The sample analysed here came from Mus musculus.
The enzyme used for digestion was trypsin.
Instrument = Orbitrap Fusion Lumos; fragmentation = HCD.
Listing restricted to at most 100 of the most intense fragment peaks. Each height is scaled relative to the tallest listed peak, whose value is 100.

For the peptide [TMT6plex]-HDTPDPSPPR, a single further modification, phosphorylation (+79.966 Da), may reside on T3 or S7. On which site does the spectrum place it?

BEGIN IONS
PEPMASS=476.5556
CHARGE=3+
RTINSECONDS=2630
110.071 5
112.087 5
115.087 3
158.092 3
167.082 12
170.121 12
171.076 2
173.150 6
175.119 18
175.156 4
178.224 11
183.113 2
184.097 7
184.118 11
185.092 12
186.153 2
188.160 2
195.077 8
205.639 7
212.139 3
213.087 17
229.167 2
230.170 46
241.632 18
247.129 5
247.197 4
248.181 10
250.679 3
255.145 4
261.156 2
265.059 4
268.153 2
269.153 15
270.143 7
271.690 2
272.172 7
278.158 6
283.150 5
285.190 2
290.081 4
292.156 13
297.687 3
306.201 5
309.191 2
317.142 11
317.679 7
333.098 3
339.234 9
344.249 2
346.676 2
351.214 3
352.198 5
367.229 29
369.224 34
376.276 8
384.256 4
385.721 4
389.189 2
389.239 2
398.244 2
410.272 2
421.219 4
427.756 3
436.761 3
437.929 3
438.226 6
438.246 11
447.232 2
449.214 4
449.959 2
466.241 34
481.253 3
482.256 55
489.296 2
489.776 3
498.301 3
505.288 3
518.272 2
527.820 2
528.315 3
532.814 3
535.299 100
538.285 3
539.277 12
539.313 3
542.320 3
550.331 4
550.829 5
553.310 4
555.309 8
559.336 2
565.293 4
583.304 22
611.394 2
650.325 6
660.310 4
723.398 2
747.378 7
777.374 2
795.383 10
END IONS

Site assignment: S7 ([TMT6plex]-HDTPDPS[Phospho]PPR). ion(s): b(3)²⁺ at 292.156, y(5)²⁺ at 317.142 and b(3) at 583.304 | fits: S7 | does not fit: T3.

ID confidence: 99%
Peaks accounted for:
imm(H): 110.071
imm(R-NH3): 112.087
y(1)-NH3: 158.092
y(1): 175.119
b(1)²⁺: 184.118
internal-PD-CO: 185.092
internal-PD: 213.087
cleaved tag: 230.170
b(2)²⁺: 241.632
y(2)-NH3: 255.145
internal-PS[Phospho]: 265.059
y(5)-H3PO4²⁺: 268.153
y(2): 272.172
b(3)-H2O²⁺: 283.150
b(3)²⁺: 292.156
y(5)²⁺: 317.142
a(1): 339.234
y(3)-H2O: 351.214
y(3)-NH3: 352.198
b(1): 367.229
y(3): 369.224
b(5)-H2O²⁺: 389.189
y(4)-H3PO4: 438.246
b(2): 482.256
y(5)-H3PO4: 535.299
a(3): 555.309
b(3)-H2O: 565.293
b(3): 583.304
y(6)-H3PO4: 650.325
y(7)-H3PO4: 747.378
b(5)-H2O: 777.374
b(5): 795.383